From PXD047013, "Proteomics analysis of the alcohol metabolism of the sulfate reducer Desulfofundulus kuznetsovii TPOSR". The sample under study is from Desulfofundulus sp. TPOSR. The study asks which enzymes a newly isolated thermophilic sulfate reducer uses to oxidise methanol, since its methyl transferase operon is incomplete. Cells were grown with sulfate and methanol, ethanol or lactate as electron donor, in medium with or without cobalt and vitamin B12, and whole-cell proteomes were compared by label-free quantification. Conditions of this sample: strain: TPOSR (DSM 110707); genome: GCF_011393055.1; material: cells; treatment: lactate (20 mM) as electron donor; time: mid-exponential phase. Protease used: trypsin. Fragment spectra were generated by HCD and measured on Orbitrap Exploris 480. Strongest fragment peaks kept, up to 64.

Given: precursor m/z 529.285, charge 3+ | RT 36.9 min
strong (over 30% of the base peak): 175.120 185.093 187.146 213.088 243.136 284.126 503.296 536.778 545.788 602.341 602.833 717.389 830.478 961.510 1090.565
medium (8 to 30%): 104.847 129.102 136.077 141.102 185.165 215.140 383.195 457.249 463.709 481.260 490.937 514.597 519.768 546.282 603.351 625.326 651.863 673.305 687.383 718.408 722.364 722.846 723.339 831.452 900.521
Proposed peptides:
#1 DPAVLEMIDVAKER - 99%
Molecular formula: C68H116N18O23S | Monoisotopic mass: 1584.8181 Da | Matched intensity: 59% | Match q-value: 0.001 | Specificity: one end was not made by the enzyme
Peak identities: y1 at 175.120, y4 at 503.296, y6 at 717.389, y7 at 830.478, y8 at 961.510, y8²⁺ at 481.260, y9 at 1090.565, y9²⁺ at 545.788, y11²⁺ at 651.863, y12²⁺ at 687.383, y13³⁺ at 490.937, b2 at 213.088, b3 at 284.126, b4 at 383.195, b6 at 625.326, y9-H2O²⁺ at 536.778, a2 at 185.093, int. LE-CO at 215.140, int. LE at 243.136